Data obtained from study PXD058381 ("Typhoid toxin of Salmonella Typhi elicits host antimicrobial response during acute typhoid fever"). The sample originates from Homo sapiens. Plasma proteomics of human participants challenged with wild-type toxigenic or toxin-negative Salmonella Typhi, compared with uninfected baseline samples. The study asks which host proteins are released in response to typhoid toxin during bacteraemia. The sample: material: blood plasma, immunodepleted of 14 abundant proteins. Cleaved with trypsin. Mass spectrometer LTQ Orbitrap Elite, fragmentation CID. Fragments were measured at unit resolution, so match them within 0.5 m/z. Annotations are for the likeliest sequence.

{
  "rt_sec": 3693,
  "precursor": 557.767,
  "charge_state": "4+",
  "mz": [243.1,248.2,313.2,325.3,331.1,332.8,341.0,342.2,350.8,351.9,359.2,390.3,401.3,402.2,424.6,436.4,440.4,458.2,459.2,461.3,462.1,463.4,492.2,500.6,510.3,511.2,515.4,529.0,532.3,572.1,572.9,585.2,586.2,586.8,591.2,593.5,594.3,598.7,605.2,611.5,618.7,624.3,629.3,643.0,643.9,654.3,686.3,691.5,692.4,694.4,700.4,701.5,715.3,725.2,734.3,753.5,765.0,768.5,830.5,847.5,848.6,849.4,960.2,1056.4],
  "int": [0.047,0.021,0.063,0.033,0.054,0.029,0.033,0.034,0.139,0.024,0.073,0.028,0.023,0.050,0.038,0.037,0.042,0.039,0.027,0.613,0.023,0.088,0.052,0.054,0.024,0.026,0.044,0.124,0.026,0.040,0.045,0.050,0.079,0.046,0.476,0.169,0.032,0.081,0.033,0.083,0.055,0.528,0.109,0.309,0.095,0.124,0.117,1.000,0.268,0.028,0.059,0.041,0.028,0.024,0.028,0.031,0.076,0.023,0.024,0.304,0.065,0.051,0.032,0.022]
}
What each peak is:
* 691.5 = y11 2+
* 461.3 = y11 3+
* 624.3 = y15 3+
* 591.2 = y14 3+
* 643.0 = y10 2+
* 847.5 = b7
* 593.5 = y9 2+
* 350.8 = b6 2+
* 529.0 = y8 2+
* 686.3 = y16 3+
* 463.4 = y7 2+
* 598.7 = b15 3+
* 765.0 = y12 2+
* 359.2 = b3
* 848.6 = b7 isotope
* 700.4 = b6
* 331.1 = a3
* 586.8 = b10 2+
* 458.2 = b4
* 436.4 = y3
* 830.5 = b7-NH3
* 1056.4 = y8
Best hit: [+27.9949]-GSWVNKFPVEMTHNHNFR (80%)